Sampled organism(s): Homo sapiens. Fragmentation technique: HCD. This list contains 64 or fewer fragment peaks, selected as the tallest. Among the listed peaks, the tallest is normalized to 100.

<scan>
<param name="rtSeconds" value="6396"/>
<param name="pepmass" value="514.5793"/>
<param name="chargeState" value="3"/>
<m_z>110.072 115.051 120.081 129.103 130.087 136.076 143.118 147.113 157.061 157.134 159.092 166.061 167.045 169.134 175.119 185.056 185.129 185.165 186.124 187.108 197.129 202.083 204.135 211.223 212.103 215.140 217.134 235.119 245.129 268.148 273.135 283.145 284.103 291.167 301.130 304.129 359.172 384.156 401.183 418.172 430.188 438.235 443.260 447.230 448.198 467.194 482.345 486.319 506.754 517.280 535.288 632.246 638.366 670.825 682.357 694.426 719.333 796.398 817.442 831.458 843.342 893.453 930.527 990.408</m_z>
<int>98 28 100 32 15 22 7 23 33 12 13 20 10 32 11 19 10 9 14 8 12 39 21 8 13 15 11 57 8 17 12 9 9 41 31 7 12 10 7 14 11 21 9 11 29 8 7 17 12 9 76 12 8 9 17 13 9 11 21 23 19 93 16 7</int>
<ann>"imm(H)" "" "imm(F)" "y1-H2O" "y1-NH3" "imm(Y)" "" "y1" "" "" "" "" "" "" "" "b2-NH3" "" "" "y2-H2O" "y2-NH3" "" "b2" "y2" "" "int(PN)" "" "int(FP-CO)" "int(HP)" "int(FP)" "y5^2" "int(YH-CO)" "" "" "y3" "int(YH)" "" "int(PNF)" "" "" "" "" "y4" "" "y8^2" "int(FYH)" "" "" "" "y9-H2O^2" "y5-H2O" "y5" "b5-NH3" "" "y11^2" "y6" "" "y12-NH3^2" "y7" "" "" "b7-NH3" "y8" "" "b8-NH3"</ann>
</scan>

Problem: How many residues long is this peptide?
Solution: It has 13 residues.

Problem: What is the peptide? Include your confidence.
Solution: SNFYHPNFPFSGK (very high)

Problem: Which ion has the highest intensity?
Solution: The ion at m/z 120.081 is imm(F), corresponding to the immonium ion of phenylalanine.

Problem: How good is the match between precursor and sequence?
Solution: That is an error of +4.0 ppm, since the calculated m/z is 514.5772.